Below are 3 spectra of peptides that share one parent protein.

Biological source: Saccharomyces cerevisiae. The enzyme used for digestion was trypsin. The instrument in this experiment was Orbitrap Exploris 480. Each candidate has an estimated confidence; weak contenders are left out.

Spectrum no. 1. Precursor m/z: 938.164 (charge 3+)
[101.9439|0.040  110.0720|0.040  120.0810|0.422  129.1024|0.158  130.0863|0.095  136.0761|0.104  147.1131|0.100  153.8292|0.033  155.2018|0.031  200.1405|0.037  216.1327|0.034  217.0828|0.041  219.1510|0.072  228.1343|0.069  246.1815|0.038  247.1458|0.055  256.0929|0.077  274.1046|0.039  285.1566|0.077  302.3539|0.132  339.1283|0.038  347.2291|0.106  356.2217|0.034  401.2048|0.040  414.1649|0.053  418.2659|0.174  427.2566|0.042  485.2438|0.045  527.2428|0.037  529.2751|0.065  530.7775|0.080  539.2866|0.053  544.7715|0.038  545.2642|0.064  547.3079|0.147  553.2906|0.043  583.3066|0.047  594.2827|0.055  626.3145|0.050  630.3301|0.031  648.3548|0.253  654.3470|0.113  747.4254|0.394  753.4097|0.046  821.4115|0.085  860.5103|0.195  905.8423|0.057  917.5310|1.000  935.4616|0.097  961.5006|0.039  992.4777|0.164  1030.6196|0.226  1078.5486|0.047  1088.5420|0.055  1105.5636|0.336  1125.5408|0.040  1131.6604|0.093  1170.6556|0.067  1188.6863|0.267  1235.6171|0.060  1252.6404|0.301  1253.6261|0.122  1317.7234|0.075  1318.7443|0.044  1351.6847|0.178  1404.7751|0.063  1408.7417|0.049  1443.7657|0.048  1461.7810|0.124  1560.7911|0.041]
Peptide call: KSSAGYNLNGLFVGSEGTLGIVTEATVK
Conf.: firm, 99%
Peak annotations: 917.5310 is y9, 120.0810 is F immonium, 747.4254 is y7, 1105.5636 is b11, 1252.6404 is b12, 1188.6863 is y12, 648.3548 is y6, 1030.6196 is y10, 860.5103 is y8, 1351.6847 is b13, 418.2659 is y4, 992.4777 is b10, 129.1024 is y1-H2O, 547.3079 is y5, 1461.7810 is y15, 347.2291 is y3, 136.0761 is Y immonium, 147.1131 is y1, 935.4616 is b9, 130.0863 is y1-NH3, 1131.6604 is y11, 821.4115 is b8, 285.1566 is b3-H2O, 256.0929 is int. GSE-H2O, 1317.7234 is y13, 219.1510 is int. FV-CO, 228.1343 is int. NL, 1170.6556 is y12-H2O, 1404.7751 is y14, 1235.6171 is b12-NH3, 594.2827 is b6, 1088.5420 is b11-NH3, 247.1458 is int. FV, 1408.7417 is b14, 1443.7657 is y15-H2O, 553.2906 is b11²⁺, 217.0828 is int. SE, 401.2048 is int. EGTL, 274.1046 is int. GSE, 246.1815 is y2, 544.7715 is b11-NH3²⁺, 200.1405 is int. NL-CO, 216.1327 is b2

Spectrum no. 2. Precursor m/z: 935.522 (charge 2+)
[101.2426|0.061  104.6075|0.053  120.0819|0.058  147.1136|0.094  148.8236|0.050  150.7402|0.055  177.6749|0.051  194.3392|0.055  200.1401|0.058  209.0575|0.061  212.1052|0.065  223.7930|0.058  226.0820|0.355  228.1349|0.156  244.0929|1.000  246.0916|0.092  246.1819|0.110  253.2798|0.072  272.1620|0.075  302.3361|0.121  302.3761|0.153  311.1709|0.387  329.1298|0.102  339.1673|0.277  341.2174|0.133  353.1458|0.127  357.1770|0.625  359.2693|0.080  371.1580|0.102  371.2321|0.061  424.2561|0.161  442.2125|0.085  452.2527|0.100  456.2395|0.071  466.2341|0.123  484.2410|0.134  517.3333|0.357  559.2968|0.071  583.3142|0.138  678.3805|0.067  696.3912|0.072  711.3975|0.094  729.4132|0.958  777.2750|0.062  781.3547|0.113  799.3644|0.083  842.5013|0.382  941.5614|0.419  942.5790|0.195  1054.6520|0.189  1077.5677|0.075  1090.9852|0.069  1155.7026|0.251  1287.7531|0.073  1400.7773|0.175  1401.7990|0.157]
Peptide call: ENIINMTIVLPDGTIVK
Conf.: firm, 99%
Peak annotations: 244.0929 is b2, 729.4132 is y7, 357.1770 is b3, 941.5614 is y9, 842.5013 is y8, 517.3333 is y5, 226.0820 is b2-H2O, 339.1673 is b3-H2O, 1155.7026 is y11, 1054.6520 is y10, 1400.7773 is y13, 228.1349 is int. NI, 484.2410 is int. PDGTI, 341.2174 is int. NII, 246.1819 is y2, 371.1580 is int. PDGT, 452.2527 is b4-H2O, 711.3975 is y7-H2O, 147.1136 is y1, 246.0916 is int. NM, 799.3644 is b7-NH3, 359.2693 is y3, 272.1620 is int. GTI, 371.2321 is int. GTIV, 200.1401 is int. NI-CO

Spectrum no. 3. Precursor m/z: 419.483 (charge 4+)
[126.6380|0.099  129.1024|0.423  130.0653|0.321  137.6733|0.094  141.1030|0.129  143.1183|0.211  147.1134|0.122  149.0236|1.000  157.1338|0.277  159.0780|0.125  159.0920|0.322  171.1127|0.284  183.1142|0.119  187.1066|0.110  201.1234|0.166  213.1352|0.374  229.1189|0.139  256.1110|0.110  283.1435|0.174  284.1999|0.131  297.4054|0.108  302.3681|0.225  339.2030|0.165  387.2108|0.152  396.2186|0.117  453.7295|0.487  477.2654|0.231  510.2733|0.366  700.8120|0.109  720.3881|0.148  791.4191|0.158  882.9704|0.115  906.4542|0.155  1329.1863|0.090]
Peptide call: VALWSVLDADKSKDK
Conf.: firm, 99%
Peak annotations: 453.7295 is y8²⁺, 129.1024 is y1-H2O, 510.2733 is y9²⁺, 159.0920 is W immonium, 171.1127 is b2, 477.2654 is y4, 143.1183 is a2, 201.1234 is int. LD-CO, 791.4191 is y7, 906.4542 is y8, 387.2108 is y7-H2O²⁺, 720.3881 is y6, 229.1189 is int. LD, 284.1999 is b3, 147.1134 is y1, 396.2186 is y7²⁺, 187.1066 is y3-NH3²⁺

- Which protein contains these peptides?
  D-lactate dehydrogenase [cytochrome] 1, mitochondrial (DLD1, P32891).

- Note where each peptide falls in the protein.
  ENIINMTIVLPDGTIVK (273-289), KSSAGYNLNGLFVGSEGTLGIVTEATVK (296-323), VALWSVLDADKSKDK (438-452).

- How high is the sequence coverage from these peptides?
  They cover 60 of 587 residues (10%).